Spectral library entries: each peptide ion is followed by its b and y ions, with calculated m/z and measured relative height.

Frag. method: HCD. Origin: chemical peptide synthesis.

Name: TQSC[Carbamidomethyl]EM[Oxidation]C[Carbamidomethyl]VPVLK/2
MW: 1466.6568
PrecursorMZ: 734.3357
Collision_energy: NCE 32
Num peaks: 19
147.113 127 y_1
230.114 433 b_2
260.197 276 y_2
317.146 76 b_3
359.265 46 y_3
456.318 999 y_4
477.176 14 b_4
555.386 64 y_5
576.267 24 y_9++
606.219 15 b_5
619.783 16 y_10++
715.417 91 y_6
753.254 8 b_6
862.453 93 y_7
913.285 19 b_7
991.495 86 y_8
1012.353 22 b_8
1151.526 78 y_9
1238.558 251 y_10

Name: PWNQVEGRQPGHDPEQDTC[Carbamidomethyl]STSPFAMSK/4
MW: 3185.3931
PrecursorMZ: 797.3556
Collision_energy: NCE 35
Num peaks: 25
147.113 424 y_1
234.145 378 y_2
284.139 654 b_2
365.185 376 y_3
398.182 162 b_3
436.222 295 y_4
526.241 250 b_4
583.291 110 y_5
619.287 144 b_16+++
625.307 157 b_11++
625.309 157 b_5
680.344 999 y_6
751.350 355 b_13++
767.376 443 y_7
864.398 101 b_15++
868.423 313 y_8
955.455 397 y_9
985.941 126 b_17++
1095.533 175 b_9
1115.486 178 y_10
1192.586 120 b_10
1216.534 122 y_11
1331.561 104 y_12
1386.666 122 b_12
1501.693 202 b_13

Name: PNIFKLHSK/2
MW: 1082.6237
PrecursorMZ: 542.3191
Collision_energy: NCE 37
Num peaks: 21
147.113 73 y_1
212.103 999 b_2
234.145 220 y_2
306.695 3 y_5++
325.187 200 b_3
371.204 366 y_3
380.229 15 y_6++
425.750 7 b_7++
436.771 19 y_7++
469.266 11 b_8++
472.255 31 b_4
484.288 204 y_4
493.793 39 y_8++
600.350 27 b_5
612.383 152 y_5
713.434 30 b_6
759.451 299 y_6
850.493 16 b_7
872.535 124 y_7
937.525 6 b_8
986.578 124 y_8

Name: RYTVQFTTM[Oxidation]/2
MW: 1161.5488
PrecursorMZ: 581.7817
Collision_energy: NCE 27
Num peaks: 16
166.053 882 y_1
267.101 999 y_2
320.172 26 b_2
324.677 55 b_5++
368.149 228 y_3
398.211 24 b_6++
421.219 52 b_3
448.735 63 b_7++
499.259 11 b_8++
515.217 140 y_4
520.288 268 b_4
643.276 39 y_5
648.346 685 b_5
795.415 638 b_6
896.462 804 b_7
997.510 576 b_8

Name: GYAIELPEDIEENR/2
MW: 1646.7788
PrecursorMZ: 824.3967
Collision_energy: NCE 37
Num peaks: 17
175.119 135 y_1
221.092 554 b_2
289.162 203 y_2
292.129 492 b_3
405.213 70 b_4
418.204 133 y_3
501.230 43 y_8++
534.256 46 b_5
547.247 55 y_4
660.331 364 y_5
775.358 150 y_6
904.401 69 y_7
1001.453 999 y_8
1114.537 250 y_9
1243.580 221 y_10
1356.664 46 y_11
1427.701 15 y_12

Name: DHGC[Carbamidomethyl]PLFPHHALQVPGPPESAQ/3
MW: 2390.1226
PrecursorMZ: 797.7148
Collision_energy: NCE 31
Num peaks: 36
147.076 705 y_1
218.114 255 y_2
253.093 513 b_2
305.146 85 y_3
310.115 131 b_3
470.145 440 b_4
531.235 177 b_9++
531.241 177 y_5
567.198 19 b_5
599.764 138 b_10++
628.294 541 y_6
635.283 294 b_11++
680.282 105 b_6
685.315 76 y_7
691.825 264 b_12++
734.371 17 y_14++
755.854 999 b_13++
782.368 626 y_8
782.897 38 y_15++
805.388 911 b_14++
827.350 298 b_7
853.915 25 b_15++
881.436 47 y_9
882.425 539 b_16++
930.952 44 b_17++
1043.999 32 b_19++
1061.462 93 b_9
1087.516 19 b_20++
1123.034 19 b_21++
1198.521 36 b_10
1269.558 41 b_11
1330.675 13 y_13
1382.642 25 b_12
1510.701 68 b_13
1609.769 157 b_14
1763.844 28 b_16

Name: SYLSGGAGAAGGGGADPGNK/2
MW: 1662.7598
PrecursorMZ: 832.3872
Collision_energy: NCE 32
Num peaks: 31
147.113 17 y_1
251.103 293 b_2
261.156 31 y_2
318.177 24 y_3
364.187 79 b_3
415.230 999 y_4
451.219 24 b_4
508.240 12 b_5
530.257 45 y_5
565.262 14 b_6
578.771 8 y_15++
601.294 17 y_6
607.281 11 y_16++
636.299 11 b_7
650.797 9 y_17++
658.315 38 y_7
693.320 10 b_8
707.339 8 y_18++
715.337 56 y_8
764.357 26 b_9
772.358 82 y_9
829.380 237 y_10
835.394 17 b_10
900.417 203 y_11
971.454 75 y_12
1028.476 209 y_13
1099.513 54 y_14
1156.534 62 y_15
1213.556 102 y_16
1300.588 116 y_17
1413.672 13 y_18

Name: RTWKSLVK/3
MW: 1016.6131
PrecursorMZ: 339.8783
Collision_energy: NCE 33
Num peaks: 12
147.113 999 y_1
246.181 670 y_2
258.156 394 b_2
330.185 142 b_5++
359.265 119 y_3
386.727 49 b_6++
444.235 505 b_3
446.297 424 y_4
572.330 350 b_4
574.392 91 y_5
659.362 99 b_5
772.446 62 b_6

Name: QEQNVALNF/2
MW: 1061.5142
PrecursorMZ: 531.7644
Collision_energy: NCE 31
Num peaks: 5
166.086 999 y_1
280.129 373 y_2
500.210 249 b_4
599.278 302 b_5
670.315 403 b_6

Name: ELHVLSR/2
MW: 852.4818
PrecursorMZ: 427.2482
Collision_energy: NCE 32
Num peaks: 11
175.119 198 y_1
240.134 37 b_4++
243.134 16 b_2
262.151 87 y_2
306.185 999 y_5++
362.727 80 y_6++
375.235 462 y_3
380.193 156 b_3
474.303 622 y_4
479.261 33 b_4
611.362 262 y_5

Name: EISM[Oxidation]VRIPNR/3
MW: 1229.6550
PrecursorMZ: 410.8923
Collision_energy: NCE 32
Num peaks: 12
175.119 266 y_1
193.611 27 y_3++
243.134 17 b_2
289.162 28 y_2
328.204 127 y_5++
366.689 23 b_6++
377.738 387 y_6++
386.215 383 y_3
451.255 155 y_7++
494.771 999 y_8++
499.299 126 y_4
551.313 35 y_9++